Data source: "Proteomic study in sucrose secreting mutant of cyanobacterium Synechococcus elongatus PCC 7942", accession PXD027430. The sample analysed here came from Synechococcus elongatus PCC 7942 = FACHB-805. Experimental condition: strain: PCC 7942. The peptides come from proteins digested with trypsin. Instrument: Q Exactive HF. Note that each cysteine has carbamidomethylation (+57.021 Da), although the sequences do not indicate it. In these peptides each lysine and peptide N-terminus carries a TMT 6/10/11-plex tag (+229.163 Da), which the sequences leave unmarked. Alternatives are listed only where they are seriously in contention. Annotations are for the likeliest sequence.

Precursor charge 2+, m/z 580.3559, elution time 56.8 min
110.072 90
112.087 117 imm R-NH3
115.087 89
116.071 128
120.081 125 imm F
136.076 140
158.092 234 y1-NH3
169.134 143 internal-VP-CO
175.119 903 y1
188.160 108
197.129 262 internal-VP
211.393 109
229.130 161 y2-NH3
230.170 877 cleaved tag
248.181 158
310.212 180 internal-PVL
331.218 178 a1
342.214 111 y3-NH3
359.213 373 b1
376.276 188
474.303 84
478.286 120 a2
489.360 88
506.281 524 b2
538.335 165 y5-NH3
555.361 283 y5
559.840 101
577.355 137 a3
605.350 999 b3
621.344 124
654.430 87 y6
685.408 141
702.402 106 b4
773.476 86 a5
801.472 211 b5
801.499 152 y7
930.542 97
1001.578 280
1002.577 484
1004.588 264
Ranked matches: {"EFVPVLAR": "secure, 99%"}
Mods: only the fixed ones | Elemental formula: C52[13C]4H91N12[15N]O13 | Precursor error: +0.7 ppm | Matched intensity: 71% | Neutral mass: 1158.697 Da | Order not shown by the fragments: L6-A7